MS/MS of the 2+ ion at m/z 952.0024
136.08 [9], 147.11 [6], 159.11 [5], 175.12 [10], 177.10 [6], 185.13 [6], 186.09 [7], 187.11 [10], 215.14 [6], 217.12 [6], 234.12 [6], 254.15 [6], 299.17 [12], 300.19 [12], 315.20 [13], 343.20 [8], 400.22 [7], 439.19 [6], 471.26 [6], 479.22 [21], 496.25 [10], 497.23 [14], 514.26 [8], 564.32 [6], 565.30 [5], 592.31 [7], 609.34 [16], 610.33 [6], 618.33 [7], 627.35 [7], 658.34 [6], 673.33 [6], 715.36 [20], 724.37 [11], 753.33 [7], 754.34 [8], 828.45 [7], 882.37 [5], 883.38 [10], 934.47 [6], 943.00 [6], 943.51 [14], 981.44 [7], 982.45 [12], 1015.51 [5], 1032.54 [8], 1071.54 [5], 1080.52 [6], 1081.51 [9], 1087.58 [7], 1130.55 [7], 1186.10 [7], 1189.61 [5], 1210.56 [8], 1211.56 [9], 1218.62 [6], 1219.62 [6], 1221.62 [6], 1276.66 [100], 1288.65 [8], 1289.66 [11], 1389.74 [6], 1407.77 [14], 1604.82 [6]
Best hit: QGINTIPFGFIGPDLADK - firm
Modified residues: none | Formula: C88H135N21O26 | Monoisotopic mass: 1901.9887 Da | Precursor error: +0.8 ppm | Explained intensity: 44% | Bond coverage: 9 of 17 | Neutral mass: 1901.990 Da
Ions assigned: y1 at 147.11 | y6 at 658.34 | y7 at 715.36 | y8 at 828.45 | y10 at 1032.54 | y12 at 1276.66 | y13 at 1389.74 | y15 at 1604.82 | b2 at 186.09 | b3 at 299.17 | b5 at 514.26 | b6 at 627.35 | y10-NH3 at 1015.51 | b5-H2O at 496.25 | b5-NH3 at 497.23 | b6-H2O at 609.34 | prec-H2O^2 at 943.00 | internal LA at 185.13 | internal TI at 215.14 | prec-H2O^2+i at 943.51

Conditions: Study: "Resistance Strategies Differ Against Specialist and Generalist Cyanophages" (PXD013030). Conditions of this sample: organism: Synechococcus; treatment: cyanophage infection. Protease: trypsin. Mass spectrometer: Q Exactive. Fragmentation method: HCD.